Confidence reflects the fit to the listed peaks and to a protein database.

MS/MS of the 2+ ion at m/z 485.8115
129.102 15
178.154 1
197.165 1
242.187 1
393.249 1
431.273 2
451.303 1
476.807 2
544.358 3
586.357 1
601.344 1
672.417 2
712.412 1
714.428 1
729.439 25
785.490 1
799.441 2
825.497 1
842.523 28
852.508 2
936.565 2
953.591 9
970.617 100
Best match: KLGQIGRAK
Certainty: strong
Other candidates: KLANLRQK [very weak]
Elemental formula: C42H79N15O11; Precursor error: +0.1 ppm; Explained intensity: 88%; Cleavages seen: 5 of 8; From protein: Calcium/calmodulin-dependent protein kinase II inhibitor 2 (CAMK2N2, Q96S95); Protein's organism: Homo sapiens; Observed mass: 969.608 Da
Peak annotations (first sequence):
* 129.102 = y1-H2O
* 242.187 = b2
* 431.273 = y4
* 476.807 = p-H2O(2+)
* 544.358 = y5
* 672.417 = y6
* 712.412 = y7-NH3
* 729.439 = y7
* 825.497 = y8-NH3
* 842.523 = y8
* 970.617 = p

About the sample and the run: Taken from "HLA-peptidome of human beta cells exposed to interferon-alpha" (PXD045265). The biological source of the sample is Homo sapiens. The sample: strain: ECN90 beta-cell line; material: pancreatic beta cells; treatment: interferon-alpha; fraction: odd HPLC fractions pool. No protease digestion was performed before the peptides were measured. The mass spectrometer was Q Exactive HF.